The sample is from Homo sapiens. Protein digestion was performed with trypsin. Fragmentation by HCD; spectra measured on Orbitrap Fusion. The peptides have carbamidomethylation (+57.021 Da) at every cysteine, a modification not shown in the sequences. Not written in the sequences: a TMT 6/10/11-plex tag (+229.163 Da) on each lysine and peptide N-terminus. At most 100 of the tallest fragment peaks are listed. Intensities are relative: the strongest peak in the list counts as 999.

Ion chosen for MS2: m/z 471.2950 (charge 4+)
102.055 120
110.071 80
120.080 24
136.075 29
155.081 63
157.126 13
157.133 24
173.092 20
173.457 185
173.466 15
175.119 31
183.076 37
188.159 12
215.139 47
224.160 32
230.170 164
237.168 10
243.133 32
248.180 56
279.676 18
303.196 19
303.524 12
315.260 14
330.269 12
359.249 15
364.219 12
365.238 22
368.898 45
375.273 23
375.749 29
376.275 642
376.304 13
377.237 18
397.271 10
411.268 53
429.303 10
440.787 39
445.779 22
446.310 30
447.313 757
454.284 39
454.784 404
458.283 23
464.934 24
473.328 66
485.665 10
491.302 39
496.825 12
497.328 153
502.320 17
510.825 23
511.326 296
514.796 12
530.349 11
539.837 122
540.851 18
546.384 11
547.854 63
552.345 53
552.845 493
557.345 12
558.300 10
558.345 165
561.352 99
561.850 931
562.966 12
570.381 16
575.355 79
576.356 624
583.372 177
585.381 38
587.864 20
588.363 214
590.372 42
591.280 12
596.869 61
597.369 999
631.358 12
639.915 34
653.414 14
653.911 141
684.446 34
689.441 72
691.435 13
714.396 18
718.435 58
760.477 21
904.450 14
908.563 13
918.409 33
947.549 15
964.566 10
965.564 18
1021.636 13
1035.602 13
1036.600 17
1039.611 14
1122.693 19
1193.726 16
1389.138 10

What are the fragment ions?
102.06 = immonium E, 136.08 = immonium Y, 155.08 = internal-TA-H2O, 173.09 = internal-TA, 215.14 = internal-IT, 224.16 = y2^2+, 230.17 = intact tag, 243.13 = internal-LE, 279.68 = y3-H2O^2+, 359.25 = y1-NH3, 365.24 = a1, 375.75 = b2^2+, 376.28 = y1, 411.27 = b3^2+, 429.30 = y2-H2O, 445.78 = b4-H2O^2+, 447.31 = y2, 454.78 = b4^2+, 502.32 = b5-H2O^2+, 511.33 = b5^2+, 552.85 = b6-H2O^2+, 558.35 = y3-H2O, 561.85 = b6^2+, 576.36 = y3, 588.36 = b7-H2O^2+, 597.37 = b7^2+, 653.91 = b8^2+, 689.44 = y4, 718.44 = b9^2+, 760.48 = y5, 908.56 = b4, 1021.64 = b5, 1122.69 = b6, 1193.73 = b7

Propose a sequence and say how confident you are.
YKASITALEAK
Estimated probability: 99%

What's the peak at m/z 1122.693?
You are looking at b6 at m/z 1122.693, which corresponds to the first 6 residues (YKASIT), charge 1+.

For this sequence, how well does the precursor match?
The m/z calculates to 471.2959, so the error is -1.9 ppm.

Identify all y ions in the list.
y1, y2, y3, y4 and y5.